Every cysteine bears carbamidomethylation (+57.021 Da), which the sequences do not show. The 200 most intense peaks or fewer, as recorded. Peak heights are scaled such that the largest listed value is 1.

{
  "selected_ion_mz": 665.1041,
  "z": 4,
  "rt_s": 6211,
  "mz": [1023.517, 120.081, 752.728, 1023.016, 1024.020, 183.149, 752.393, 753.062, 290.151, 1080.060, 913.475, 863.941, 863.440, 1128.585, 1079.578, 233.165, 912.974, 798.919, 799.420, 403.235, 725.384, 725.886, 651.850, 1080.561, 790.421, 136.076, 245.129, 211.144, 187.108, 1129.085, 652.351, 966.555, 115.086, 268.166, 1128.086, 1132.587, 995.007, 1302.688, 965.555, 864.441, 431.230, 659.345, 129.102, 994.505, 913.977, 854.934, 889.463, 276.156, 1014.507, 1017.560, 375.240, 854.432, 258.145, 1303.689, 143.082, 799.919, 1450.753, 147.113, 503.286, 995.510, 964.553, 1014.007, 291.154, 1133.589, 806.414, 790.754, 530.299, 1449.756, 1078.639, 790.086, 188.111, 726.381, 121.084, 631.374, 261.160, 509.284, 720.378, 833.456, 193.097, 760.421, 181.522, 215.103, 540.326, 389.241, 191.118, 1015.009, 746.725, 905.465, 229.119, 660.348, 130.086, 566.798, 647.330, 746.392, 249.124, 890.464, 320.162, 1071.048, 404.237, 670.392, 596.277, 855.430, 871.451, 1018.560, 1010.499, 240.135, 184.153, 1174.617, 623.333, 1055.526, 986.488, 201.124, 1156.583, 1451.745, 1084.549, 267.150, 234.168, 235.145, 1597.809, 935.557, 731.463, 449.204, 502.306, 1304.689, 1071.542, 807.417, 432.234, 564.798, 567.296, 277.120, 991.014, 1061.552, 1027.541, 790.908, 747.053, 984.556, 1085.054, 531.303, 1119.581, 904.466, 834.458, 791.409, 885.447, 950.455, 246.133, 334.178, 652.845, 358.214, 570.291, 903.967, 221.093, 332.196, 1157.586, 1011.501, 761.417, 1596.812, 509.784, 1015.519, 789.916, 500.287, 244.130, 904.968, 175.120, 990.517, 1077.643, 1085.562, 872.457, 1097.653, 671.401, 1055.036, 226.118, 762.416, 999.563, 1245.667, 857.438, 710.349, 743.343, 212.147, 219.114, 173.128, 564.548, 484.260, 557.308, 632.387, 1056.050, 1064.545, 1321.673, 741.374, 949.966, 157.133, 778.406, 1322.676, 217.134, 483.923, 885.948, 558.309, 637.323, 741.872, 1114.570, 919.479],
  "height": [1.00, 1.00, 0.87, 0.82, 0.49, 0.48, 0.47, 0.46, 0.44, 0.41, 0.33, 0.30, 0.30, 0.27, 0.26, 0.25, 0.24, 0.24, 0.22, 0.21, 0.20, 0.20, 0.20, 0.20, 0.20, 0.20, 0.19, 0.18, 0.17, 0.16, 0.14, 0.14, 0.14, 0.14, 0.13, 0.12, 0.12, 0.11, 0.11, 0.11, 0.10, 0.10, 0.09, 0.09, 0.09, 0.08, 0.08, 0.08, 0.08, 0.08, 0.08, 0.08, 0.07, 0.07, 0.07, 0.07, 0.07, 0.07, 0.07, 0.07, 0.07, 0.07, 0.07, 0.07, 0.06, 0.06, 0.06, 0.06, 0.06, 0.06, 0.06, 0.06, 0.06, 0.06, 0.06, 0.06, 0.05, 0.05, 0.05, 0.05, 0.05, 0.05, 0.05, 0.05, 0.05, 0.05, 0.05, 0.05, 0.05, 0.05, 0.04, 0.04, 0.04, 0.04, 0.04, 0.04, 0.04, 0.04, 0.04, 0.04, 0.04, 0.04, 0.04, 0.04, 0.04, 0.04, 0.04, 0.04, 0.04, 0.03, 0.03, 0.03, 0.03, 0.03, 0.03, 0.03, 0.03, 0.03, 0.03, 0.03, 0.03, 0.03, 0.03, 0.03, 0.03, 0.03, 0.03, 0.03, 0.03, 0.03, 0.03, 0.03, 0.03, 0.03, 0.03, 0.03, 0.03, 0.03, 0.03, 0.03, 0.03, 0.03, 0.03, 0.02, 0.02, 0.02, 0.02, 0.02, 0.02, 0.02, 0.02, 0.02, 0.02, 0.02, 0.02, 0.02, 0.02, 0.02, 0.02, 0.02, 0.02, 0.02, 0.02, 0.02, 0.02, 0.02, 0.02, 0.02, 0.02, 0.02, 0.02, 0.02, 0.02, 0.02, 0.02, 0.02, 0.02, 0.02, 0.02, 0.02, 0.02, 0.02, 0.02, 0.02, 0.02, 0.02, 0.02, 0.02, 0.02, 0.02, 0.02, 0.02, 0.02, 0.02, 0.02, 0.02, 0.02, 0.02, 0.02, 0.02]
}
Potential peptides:
* AAFLPLGYVEFFGIDKEEKNIEK (confidence 99%)
Modified residues: none | Chemical formula: C126H189N27O36 | Cleavages seen: 21 of 22 | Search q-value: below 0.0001 | From protein: Protein TIC 100 (KIW84_057159, A0A9D4X3G5) | Residues: 537-559 | Precursor neutral mass: 2656.387 Da
Peak assignments: 115.086 = a2 | 120.081 = imm F | 121.084 = imm F iso1 | 129.102 = y1-H2O | 130.086 = y1-NH3 | 136.076 = imm Y | 143.082 = b2 | 147.113 = y1 | 183.149 = internal LP-CO | 184.153 = internal LP-CO iso1 | 191.118 = internal AF-CO | 193.097 = internal GY-CO | 201.124 = internal VE-CO | 211.144 = internal LP | 212.147 = internal LP iso1 | 219.114 = internal AF | 221.093 = internal GY | 229.119 = internal VE | 233.165 = internal FL-CO | 234.168 = internal FL-CO iso1 | 244.130 = internal DK | 249.124 = internal EF-CO | 258.145 = y2-H2O | 261.160 = internal FL | 268.166 = internal PLG | 276.156 = y2 | 277.120 = internal EF | 290.151 = b3 | 291.154 = b3 iso1 | 320.162 = internal GYV | 332.196 = internal AFL | 334.178 = internal LGY | 358.214 = internal FLP | 375.240 = a4 | 389.241 = y3 | 403.235 = b4 | 404.237 = b4 iso1 | 431.230 = internal PLGY | 432.234 = internal PLGY iso1 | 449.204 = internal GYVE | 483.923 = y12+++ | 484.260 = y12+++ iso1 | 500.287 = b5 | 503.286 = y4 | 509.284 = y8++ | 509.784 = y8++ iso1 | 530.299 = internal PLGYV | 531.303 = internal PLGYV iso1 | 566.798 = y9++ | 567.296 = y9++ iso1 | 623.333 = y10++ | 631.374 = y5 | 651.850 = y11++ | 652.351 = y11++ iso1 | 659.345 = internal PLGYVE | 660.348 = internal PLGYVE iso1 | 670.392 = b7 | 671.401 = b7 iso1 | 725.384 = y12++ | 725.886 = y12++ iso1 | 726.381 = y12++ iso2 | 752.393 = y19+++ | 752.728 = y19+++ iso1 | 753.062 = y19+++ iso2 | 760.421 = y6 | 789.916 = y13-H2O++ | 790.086 = y20+++ | 798.919 = y13++ | 799.420 = y13++ iso1 | 799.919 = y13++ iso2 | 833.456 = b8 | 834.458 = b8 iso1 | 854.432 = y14-H2O++ | 854.934 = y14-H2O++ iso1 | 855.430 = y14-H2O++ iso2 | 863.440 = y14++ | 863.941 = y14++ iso1 | 864.441 = y14++ iso2 | 871.451 = y7-H2O | 872.457 = y7-H2O iso1 | 889.463 = y7 | 890.464 = y7 iso1 | 903.967 = y15-H2O++ | 904.466 = y15-H2O++ iso1 | 904.968 = y15-H2O++ iso2 | 912.974 = y15++ | 913.475 = y15++ iso1 | 913.977 = y15++ iso2 | 994.505 = y16++ | 995.007 = y16++ iso1 | 995.510 = y16++ iso2 | 1014.007 = b18++ | 1014.507 = b18++ iso1 | 1015.009 = b18++ iso2 | 1015.519 = b18++ iso3 | 1017.560 = y8 | 1018.560 = y8 iso1 | 1023.016 = y17++ | 1023.517 = y17++ iso1 | 1024.020 = y17++ iso2 | 1071.048 = y18-NH3++ | 1071.542 = y18-NH3++ iso1 | 1114.570 = y9-H2O | 1119.581 = y19-NH3++ | 1128.086 = y19++ | 1128.585 = y19++ iso1 | 1129.085 = y19++ iso2 | 1132.587 = y9 | 1133.589 = y9 iso1 | 1245.667 = y10 | 1302.688 = y11 | 1303.689 = y11 iso1 | 1304.689 = y11 iso2 | 1449.756 = y12 | 1450.753 = y12 iso1 | 1451.745 = y12 iso2

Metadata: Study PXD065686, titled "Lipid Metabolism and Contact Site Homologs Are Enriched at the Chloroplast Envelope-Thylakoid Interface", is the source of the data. The specimen is from Lathyrus oleraceus. Cleaved with trypsin. Run on Orbitrap Eclipse.